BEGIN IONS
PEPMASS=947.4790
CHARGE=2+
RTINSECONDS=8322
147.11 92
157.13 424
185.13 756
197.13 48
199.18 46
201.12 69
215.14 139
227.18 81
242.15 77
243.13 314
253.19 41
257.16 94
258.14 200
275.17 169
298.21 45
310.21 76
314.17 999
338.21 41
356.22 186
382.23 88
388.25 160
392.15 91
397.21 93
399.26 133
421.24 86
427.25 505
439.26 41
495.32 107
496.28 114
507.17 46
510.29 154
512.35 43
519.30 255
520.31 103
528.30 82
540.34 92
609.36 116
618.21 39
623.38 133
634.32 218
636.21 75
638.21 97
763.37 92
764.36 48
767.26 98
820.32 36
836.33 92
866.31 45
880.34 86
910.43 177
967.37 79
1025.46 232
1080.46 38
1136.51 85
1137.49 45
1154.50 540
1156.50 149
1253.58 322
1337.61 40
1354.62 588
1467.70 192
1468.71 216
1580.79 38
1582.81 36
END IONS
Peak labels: 147.11 y1; 157.13 a2; 185.13 b2; 197.13 internal LT-H2O; 199.18 internal LL-CO; 201.12 internal TV; 215.14 internal LT; 227.18 internal LL; 242.15 internal IQ; 243.13 internal LE; 257.16 y2-H2O; 258.14 y2-NH3; 275.17 y2; 314.17 b3; 338.21 internal LEL-H2O; 356.22 internal LEL; 388.25 y3; 392.15 internal EDF; 399.26 a4; 427.25 b4; 507.17 internal DFED; 512.35 a5; 519.30 y4; 540.34 b5; 623.38 b6-H2O; 634.32 y5; 763.37 y6; 910.43 y7; 1025.46 y8; 1136.51 y9-H2O; 1137.49 y9-NH3; 1154.50 y9; 1253.58 y10; 1337.61 y11-NH3; 1354.62 y11; 1467.70 y12; 1468.71 y12 isotope; 1580.79 y13
Top candidate: ALELLTVEDFEDMIQK (very high, 99%)
Molecular formula: C84H136N18O29S
Theoretical neutral mass: 1892.9441 Da
Share of listed intensity explained: 79%
Bond coverage: 14 of 15
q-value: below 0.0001
Measured neutral mass: 1892.943 Da
Stretches of unproven order: A1-L2

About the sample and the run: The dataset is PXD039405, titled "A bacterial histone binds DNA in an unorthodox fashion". Conditions of this sample: organism: Bdellovibrio bacteriovorus; material: cells; extract: whole cell extract; method: Q Exactive, HCD, 120 min gradient. The enzyme used for digestion was trypsin. MS2 fragmentation method: HCD.